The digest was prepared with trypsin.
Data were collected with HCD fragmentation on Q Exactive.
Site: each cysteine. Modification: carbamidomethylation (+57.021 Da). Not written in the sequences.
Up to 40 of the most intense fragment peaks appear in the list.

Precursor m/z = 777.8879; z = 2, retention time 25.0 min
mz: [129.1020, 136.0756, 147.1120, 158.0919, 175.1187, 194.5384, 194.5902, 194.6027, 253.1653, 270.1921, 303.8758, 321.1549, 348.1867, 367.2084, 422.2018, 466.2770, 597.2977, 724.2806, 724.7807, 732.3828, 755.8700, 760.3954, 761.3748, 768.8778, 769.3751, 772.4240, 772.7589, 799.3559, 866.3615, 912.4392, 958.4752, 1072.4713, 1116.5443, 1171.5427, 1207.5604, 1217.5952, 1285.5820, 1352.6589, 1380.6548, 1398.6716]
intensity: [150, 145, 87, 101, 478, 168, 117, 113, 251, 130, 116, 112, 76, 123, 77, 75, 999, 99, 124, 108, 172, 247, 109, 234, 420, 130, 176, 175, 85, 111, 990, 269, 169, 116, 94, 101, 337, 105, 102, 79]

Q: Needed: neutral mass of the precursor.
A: 1553.761 Da. Working: subtract the proton mass 1.00728 from the m/z, then multiply by 2.

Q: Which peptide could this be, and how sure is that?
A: IRNVCLSDSATYR (0.99)

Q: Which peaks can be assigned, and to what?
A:
mz,ion
136.08,Imm-Y
158.09,y1-NH3
175.12,y1
253.17,b2-NH3
270.19,b2
321.15,y2-NH3
367.21,b3-NH3
422.20,y3-NH3
466.28,b4-NH3
597.30,y5
768.88,precursor-H2O 2+
769.38,precursor-NH3 2+
799.36,y7
912.44,y8
958.48,b8
1072.47,y9
1116.54,b10
1171.54,y10
1217.60,b11
1285.58,y11
1352.66,a12
1380.65,b12

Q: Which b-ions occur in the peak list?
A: b2, b8, b10, b11 and b12.

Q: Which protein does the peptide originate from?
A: Isoform 6 of Titin (TTN, Q8WZ42-6), residues 5440 to 5452.

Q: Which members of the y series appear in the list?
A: y1, y5, y7, y8, y9, y10 and y11.